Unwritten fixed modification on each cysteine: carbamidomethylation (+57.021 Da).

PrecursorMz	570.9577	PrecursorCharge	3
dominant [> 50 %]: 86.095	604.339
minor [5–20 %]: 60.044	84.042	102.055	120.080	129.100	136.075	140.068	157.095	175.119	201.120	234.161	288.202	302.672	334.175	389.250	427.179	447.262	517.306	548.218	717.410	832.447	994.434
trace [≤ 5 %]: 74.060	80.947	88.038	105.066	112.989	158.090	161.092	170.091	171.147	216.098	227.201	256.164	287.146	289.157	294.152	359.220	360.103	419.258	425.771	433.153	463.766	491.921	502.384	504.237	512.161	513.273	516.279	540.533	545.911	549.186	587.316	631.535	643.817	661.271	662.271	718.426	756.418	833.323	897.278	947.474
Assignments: immonium S (60.044) | immonium T (74.060) | immonium L/I (86.095) | immonium D (88.038) | immonium E (102.055) | immonium Y (136.075) | y1-NH3+ (158.090) | y1+ (175.119) | internal SQ (216.098) | y2+ (288.202) | y5++ (302.672) | b3+ (334.175) | y6++ (359.220) | internal EDD (360.103) | y3+ (389.250) | internal STED (433.153) | b4+ (447.262) | b5-H2O+ (516.279) | y4+ (517.306) | y5-NH3+ (587.316) | y5+ (604.339) | y7+ (832.447) | y8+ (947.474) | b9+ (994.434)
Peptide call: YGILSTEDDISQTLR
Assignment confidence: near certain, 99%
Calculated mass: 1709.8472 Da
Error: +2.4 ppm
Matched intensity: 64%
Backbone bonds with an ion: 10 of 14
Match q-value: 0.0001
Protein match: Small ribosomal subunit protein uS4 (rpsD, I3R8A8)
Observed mass: 1709.851 Da

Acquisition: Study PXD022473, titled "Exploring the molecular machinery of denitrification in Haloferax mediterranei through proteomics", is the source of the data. The sample under study is from Haloferax mediterranei ATCC 33500. Sample details: strain: R-4 (ATCC 33500); material: membrane fraction (detergent micelles); genotype: wild type; treatment: anaerobic with 50 mM nitrate (denitrifying); time: 6 days anaerobic incubation; medium: 20% salt water with 0.5% yeast extract; extract: Triton X-100 solubilised membrane proteins; method: reversed-phase peptide LC, positive ESI QTOF, Auto MS/MS. Proteins were digested with trypsin. MS/MS fragmentation: CID.